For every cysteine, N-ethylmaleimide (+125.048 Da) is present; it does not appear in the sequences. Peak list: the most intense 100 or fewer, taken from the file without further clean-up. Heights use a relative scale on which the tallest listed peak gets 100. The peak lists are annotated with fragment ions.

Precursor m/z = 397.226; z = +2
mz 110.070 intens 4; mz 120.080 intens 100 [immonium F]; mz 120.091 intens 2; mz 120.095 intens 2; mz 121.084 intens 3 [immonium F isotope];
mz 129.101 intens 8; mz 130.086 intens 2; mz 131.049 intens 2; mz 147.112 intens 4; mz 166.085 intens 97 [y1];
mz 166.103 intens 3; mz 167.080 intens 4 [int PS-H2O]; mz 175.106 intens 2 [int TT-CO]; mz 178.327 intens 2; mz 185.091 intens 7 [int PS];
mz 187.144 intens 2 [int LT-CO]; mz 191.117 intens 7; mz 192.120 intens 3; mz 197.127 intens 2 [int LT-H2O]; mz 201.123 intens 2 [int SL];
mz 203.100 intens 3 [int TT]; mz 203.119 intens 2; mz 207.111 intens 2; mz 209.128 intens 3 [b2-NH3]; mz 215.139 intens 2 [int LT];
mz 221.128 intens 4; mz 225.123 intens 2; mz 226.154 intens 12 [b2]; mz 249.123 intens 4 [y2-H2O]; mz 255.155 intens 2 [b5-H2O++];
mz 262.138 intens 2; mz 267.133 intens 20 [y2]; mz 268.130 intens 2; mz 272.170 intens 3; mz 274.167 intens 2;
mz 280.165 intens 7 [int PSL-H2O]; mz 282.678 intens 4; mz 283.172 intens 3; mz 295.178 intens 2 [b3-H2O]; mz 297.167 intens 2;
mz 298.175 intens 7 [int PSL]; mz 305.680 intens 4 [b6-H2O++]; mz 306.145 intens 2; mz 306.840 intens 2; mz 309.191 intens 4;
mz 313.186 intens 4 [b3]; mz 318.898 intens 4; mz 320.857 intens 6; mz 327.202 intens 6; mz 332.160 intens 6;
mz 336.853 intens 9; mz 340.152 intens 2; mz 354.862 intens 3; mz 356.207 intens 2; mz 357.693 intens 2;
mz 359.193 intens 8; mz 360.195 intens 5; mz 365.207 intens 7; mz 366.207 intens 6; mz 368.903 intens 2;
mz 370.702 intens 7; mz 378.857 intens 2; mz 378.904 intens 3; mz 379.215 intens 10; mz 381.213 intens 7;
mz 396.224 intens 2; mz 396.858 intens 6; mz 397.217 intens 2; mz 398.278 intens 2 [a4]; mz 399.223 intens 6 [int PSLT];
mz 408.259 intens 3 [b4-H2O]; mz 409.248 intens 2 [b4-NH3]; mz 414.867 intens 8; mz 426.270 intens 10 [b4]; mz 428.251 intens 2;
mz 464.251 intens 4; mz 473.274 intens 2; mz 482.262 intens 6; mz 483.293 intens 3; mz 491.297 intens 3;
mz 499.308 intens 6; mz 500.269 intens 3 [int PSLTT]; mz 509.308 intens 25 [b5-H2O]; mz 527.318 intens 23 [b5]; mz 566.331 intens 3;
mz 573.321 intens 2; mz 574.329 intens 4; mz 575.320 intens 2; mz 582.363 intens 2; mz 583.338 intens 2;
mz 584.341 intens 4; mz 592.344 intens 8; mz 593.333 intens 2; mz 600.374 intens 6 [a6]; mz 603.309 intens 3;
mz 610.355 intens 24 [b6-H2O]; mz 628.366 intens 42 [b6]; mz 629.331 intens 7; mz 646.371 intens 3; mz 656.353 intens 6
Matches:
1. KPSLTTF, 95%
Modifications: none | Bonds covered: 5 of 6 | Protein match: BY PROTMAP: gi|472586140|gb|EMS23668.1| 20S proteasome subunit alpha 6 [Rhodosporidium toruloides NP11] gi|647397774|emb|CDR41021.1| RHTO0S05e10924g1_1 [Rhodosporidium toruloides] (FGENESH: predicted gene_12.313, A0A0K3CNP1) | Protein's organism: Rhodotorula toruloides | Cleavage: one end was not made by the enzyme

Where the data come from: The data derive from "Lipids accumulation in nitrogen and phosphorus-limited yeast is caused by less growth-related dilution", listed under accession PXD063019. The study's record names Yarrowia lipolytica and Rhodotorula toruloides. Proteolysis: trypsin. The data were collected using HCD fragmentation.